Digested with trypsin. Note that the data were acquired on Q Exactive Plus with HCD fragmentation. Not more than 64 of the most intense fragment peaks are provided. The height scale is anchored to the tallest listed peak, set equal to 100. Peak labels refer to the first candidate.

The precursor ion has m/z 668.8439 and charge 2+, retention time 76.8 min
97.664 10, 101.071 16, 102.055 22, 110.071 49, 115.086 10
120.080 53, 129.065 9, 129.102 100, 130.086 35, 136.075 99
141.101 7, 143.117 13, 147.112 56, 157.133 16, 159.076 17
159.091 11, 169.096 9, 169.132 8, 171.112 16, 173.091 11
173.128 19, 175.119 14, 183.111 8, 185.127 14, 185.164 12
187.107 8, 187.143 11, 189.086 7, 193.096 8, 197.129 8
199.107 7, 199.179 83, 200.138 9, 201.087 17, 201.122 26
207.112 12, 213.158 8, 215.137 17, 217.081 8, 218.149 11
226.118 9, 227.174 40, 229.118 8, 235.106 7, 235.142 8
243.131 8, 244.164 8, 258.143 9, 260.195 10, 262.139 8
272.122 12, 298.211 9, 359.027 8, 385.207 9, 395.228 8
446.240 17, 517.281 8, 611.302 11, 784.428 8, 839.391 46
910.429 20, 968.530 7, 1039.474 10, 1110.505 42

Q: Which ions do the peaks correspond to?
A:
m/z 147.11: y1
m/z 395.23: y3
m/z 611.30: y5
m/z 839.39: y7
m/z 910.43: y8
m/z 1039.47: y9
m/z 1110.51: y10
m/z 227.17: b2
m/z 298.21: b3
m/z 129.10: y1-18
m/z 130.09: y1-17
m/z 199.18: a2
m/z 272.12: int(AEA)
m/z 385.21: int(IAEA)
m/z 102.06: immonium E
m/z 120.08: immonium F

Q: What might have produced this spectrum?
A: IIAEAPMSETFK
Confidence: confident

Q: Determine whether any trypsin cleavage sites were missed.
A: No site was missed.

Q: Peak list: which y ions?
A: y1, y3, y5, y7, y8, y9 and y10.

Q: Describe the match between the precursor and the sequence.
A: Calc. m/z 668.8445, error -0.9 ppm.